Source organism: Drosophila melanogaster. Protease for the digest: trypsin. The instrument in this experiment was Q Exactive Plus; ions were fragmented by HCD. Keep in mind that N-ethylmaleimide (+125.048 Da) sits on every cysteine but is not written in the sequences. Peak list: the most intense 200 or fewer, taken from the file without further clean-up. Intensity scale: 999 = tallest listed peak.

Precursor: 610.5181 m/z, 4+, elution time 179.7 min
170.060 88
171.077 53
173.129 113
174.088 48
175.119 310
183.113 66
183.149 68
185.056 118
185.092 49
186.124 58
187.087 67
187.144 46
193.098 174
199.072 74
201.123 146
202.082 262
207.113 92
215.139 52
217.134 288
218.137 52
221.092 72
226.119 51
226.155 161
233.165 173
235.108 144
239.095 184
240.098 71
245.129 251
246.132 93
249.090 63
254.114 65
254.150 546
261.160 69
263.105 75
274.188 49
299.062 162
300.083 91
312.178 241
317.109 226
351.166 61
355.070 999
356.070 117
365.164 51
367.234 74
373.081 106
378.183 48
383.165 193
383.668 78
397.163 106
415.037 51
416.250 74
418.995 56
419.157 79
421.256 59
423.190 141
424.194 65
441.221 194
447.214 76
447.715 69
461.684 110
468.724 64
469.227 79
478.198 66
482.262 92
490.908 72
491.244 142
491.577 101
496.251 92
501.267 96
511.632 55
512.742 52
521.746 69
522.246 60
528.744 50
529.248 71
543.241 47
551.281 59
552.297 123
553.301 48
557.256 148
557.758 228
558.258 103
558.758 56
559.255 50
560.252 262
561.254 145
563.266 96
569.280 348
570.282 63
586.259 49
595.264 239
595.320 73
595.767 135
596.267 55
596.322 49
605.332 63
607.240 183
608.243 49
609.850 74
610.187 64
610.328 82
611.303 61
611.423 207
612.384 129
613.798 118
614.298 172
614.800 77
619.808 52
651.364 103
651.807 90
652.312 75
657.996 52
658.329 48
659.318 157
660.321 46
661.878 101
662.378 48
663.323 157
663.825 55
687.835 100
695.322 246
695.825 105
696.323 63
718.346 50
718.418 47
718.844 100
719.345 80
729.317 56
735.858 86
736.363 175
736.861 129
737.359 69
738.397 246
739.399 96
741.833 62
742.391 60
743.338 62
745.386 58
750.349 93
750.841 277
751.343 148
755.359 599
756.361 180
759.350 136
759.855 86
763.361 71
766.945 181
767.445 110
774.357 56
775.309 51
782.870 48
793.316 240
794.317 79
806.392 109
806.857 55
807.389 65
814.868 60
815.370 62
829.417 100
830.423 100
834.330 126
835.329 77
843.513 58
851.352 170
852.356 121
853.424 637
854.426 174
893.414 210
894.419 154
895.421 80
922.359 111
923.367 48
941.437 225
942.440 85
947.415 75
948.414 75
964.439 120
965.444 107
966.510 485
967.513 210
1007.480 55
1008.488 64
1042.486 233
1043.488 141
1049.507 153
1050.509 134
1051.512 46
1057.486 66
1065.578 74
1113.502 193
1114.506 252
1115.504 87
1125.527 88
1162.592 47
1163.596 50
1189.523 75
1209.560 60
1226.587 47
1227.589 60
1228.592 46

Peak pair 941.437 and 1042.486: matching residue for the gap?
The difference is 101.049, which corresponds to threonine (T), residue mass 101.048.

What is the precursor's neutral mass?
2438.043 Da, calculated as (m/z − 1.00728) × 4.

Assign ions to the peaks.
171.077 = b2-CH4SO, 175.119 = y1, 312.178 = y2, 378.183 = y5++, 397.163 = b6++, 441.221 = y3, 461.684 = b7++, 478.198 = b4, 512.742 = y7-H2O++, 521.746 = y7++, 522.246 = y7++ isotope, 543.241 = b5-CH4SO, 559.255 = int. KDEW, 563.266 = y8-CH4SO++, 569.280 = y4, 570.282 = y4 isotope, 586.259 = y8-H2O++, 595.264 = y8++, 595.767 = y8++ isotope, 596.267 = y8++ 2nd isotope, 607.240 = b5, 608.243 = b5 isotope, 619.808 = y9-CH4SO++, 651.807 = y9++, 652.312 = y9++ isotope, 663.323 = y10-CH4SO++, 663.825 = y10-CH4SO++ isotope, 695.322 = y10++, 695.825 = y10++ isotope, 696.323 = y10++ 2nd isotope, 729.317 = b6-CH4SO, 750.349 = y11-H2O++, 750.841 = y11-NH3++, 751.343 = y11-NH3++ isotope, 755.359 = y5, 756.361 = y5 isotope, 759.350 = y11++, 759.855 = y11++ isotope, 775.309 = b6-H2O, 793.316 = b6, 794.317 = b6 isotope, 814.868 = y12-H2O++, 815.370 = y12-H2O++ isotope, 922.359 = b7, 923.367 = b7 isotope, 941.437 = y6, 942.440 = y6 isotope, 1042.486 = y7, 1043.488 = y7 isotope, 1125.527 = y8-CH4SO, 1189.523 = y8

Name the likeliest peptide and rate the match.
#1 M[Oxidation]SKDEWEQSIM[Oxidation]TWWQEHR (0.99)
Probably mixed in: SNDFSGKDLPFIGYSFVHM[Oxidation]EK [z=4] - 202.082 = b2, 317.109 = b3, 423.190 = y3, 560.252 = y4, 659.318 = y5, 806.392 = y6, 851.352 = b8, 893.414 = y7, 964.439 = b9, 1113.502 = y9, 1226.587 = y10